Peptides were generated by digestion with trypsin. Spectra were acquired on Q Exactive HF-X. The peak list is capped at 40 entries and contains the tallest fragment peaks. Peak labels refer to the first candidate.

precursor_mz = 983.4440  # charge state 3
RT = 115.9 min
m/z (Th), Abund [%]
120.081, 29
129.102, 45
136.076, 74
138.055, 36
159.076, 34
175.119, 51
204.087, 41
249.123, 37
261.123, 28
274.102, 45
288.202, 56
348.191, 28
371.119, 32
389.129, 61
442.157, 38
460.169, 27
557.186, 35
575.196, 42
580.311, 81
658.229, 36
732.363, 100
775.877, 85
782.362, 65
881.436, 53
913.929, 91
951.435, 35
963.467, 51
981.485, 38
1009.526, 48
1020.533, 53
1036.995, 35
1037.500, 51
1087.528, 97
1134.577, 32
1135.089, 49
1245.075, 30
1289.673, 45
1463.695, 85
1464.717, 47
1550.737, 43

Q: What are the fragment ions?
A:
- 175.119: y1
- 288.202: y2
- 580.311: y4
- 782.362: y6
- 881.436: y7
- 1009.526: y8
- 1463.695: y12
- 732.363: y12(2+)
- 1550.737: y13
- 775.877: y13(2+)
- 913.929: y15(2+)
- 963.467: y16(2+)
- 1036.995: y17(2+)
- 1087.528: y18(2+)
- 1245.075: y21(2+)
- 159.076: b2
- 274.102: b3
- 389.129: b4
- 460.169: b5
- 575.196: b6
- 371.119: b4-H2O
- 442.157: b5-H2O
- 557.186: b6-H2O
- 658.229: b7-H2O
- 249.123: internal TF
- 348.191: internal VTF
- 120.081: imm. F
- 136.076: imm. Y
- 1037.500: y17(2+)+i

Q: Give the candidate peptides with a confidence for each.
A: TGDDADTVTFVFESPNNEKVSDYEIR (prob. 90%)

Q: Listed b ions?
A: b2, b3, b4, b5 and b6.

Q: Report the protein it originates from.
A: DNA sliding clamp PCNA (DPMN_027015, A0A9D4LUG0, Dreissena polymorpha), residues 92 to 117.

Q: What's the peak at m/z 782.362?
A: It is y6 at m/z 782.362: the last 6 residues (SDYEIR), charge 1+.